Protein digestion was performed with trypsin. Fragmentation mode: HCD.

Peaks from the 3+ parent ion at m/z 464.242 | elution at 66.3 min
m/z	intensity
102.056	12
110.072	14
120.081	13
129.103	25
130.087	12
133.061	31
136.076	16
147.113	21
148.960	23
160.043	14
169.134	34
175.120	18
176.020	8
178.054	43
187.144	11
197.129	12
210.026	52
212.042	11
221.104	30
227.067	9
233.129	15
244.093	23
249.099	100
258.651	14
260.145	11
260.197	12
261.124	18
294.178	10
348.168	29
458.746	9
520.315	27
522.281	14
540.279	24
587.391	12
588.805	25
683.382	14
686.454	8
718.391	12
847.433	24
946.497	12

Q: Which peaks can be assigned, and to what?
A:
- y1 +K, 147.113
- y6, 718.391
- y7 +E, 847.433
- y8 +V, 946.497
- y9^2 +P, 522.281
- b2 +(pyro)-QH, 249.099
- b3 +V, 348.168
- y1-18, 129.103
- y1-17, 130.087
- a2, 221.104
- imm. E, 102.056
- imm. H, 110.072
- imm. F, 120.081

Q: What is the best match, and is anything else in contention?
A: (pyro)-QHVPVESSHLFK
Probability correct: 0.99
Close rivals: none in contention

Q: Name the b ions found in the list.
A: b2 and b3.

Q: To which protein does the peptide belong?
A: Arylacetamide deacetylase (AADAC, P22760), residues 268 to 279.

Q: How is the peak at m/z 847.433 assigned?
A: The ion y7 accounts for m/z 847.433: the last 7 residues (ESSHLFK), charge 1+.